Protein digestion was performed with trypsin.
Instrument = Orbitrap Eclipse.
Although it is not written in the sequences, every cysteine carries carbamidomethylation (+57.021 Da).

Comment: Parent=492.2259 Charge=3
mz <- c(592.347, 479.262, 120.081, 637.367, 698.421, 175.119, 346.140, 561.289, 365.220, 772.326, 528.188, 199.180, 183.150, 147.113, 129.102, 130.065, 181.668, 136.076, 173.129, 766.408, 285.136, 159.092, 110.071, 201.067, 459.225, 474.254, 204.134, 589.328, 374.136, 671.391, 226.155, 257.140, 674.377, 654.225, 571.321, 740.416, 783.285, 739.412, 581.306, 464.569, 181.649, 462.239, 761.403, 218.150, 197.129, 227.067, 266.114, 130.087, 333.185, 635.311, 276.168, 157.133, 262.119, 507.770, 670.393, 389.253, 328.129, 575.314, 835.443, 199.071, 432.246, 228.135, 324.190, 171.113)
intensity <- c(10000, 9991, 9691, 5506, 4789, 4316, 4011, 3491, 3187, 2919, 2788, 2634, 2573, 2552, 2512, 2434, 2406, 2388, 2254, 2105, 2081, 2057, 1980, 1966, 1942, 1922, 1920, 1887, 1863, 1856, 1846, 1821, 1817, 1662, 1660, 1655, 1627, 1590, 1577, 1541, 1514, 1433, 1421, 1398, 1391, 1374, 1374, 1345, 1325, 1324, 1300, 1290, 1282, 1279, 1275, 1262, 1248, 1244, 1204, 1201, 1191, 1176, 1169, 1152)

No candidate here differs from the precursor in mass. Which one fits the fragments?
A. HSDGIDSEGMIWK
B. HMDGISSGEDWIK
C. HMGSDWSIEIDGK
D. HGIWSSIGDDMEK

C fits best.

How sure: near certain
Labelled peaks:
- 110.071: imm(H)
- 129.102: y1-H2O
- 130.087: y1-NH3
- 147.113: y1
- 159.092: imm(W)
- 204.134: y2
- 432.246: y4
- 528.188: b5
- 561.289: y5
- 674.377: y6
- 761.403: y7
- 783.285: b7-H2O